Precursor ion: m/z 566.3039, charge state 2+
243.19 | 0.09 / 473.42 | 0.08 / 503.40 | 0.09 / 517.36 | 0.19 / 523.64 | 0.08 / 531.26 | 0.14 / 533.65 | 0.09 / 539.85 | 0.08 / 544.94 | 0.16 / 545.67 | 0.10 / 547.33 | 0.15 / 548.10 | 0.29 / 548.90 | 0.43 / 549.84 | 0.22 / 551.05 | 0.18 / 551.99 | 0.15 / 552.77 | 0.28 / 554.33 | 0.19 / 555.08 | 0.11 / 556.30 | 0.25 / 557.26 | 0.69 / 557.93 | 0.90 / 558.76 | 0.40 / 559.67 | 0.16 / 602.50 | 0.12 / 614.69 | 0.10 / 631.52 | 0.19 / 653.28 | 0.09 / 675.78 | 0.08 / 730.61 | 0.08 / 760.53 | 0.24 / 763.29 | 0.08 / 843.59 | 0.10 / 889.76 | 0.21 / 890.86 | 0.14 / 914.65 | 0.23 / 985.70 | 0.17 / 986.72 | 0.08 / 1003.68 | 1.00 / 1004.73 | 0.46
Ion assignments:
y7 631.52
y8 760.53
y9 889.76
y10 1003.68
b2 243.19
b7 730.61
b8 843.59
b9 914.65
b10 985.70
y5 or a4 473.42
precursor-H2O++ 557.26
y9 iso1 890.86
b10 iso1 986.72
y10 iso1 1004.73
Proposed sequence: KNEESAALAAK
Match confidence: 99%
Calculated monoisotopic mass: 1130.5932 Da
Cleavages seen: 8 of 10
Observed mass: 1130.593 Da

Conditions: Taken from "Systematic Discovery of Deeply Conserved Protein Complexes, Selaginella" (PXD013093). Origin (species): Selaginella moellendorffii. The sample: run type: fraction series; material: green tissue; extract: native protein extract, size exclusion chromatography; fraction: SEC fraction 05. Digestion protease: trypsin. What were the spectra measured on? Orbitrap Fusion Lumos. Fragments were measured at unit resolution, so match them within 0.5 m/z.